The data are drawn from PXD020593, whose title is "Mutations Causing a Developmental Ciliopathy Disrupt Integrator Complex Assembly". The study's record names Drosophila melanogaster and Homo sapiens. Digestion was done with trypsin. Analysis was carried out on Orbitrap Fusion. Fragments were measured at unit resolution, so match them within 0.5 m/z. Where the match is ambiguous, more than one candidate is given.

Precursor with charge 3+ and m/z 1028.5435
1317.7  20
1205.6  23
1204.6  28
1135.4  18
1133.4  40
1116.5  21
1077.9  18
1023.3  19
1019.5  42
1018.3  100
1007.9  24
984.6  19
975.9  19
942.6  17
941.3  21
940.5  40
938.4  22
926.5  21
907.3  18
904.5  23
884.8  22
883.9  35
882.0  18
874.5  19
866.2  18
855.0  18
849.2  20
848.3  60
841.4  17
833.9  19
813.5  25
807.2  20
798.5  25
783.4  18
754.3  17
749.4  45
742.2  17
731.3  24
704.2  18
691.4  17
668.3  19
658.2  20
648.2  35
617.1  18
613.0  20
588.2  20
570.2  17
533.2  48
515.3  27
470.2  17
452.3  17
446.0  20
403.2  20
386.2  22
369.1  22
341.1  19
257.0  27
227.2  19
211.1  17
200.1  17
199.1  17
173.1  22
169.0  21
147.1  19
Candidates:
1. IMEKDPAKEGSEPLVAALADSSLVDAIVSK - 0.90
Formula: C134H227N33O47S; Error: -0.7 ppm; Backbone bonds with an ion: 10 of 29; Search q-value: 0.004; Observed mass: 3082.609 Da; Residues whose order the peaks leave open: I1-D5, P6-E12, P13-A16, S21-L23, V24-A26, I27-S29
What each peak is:
y1 147.1
y4 446.0
b5 617.1
b12++ 658.2
y7 731.3
b16++ 848.3
b17++ 883.9
b18++ 940.5
b19++ 975.9
y10 1018.3
y10 isotope 1019.5
y11-NH3 1116.5
y11 1133.4
y12 1204.6
y12 isotope 1205.6
y13 1317.7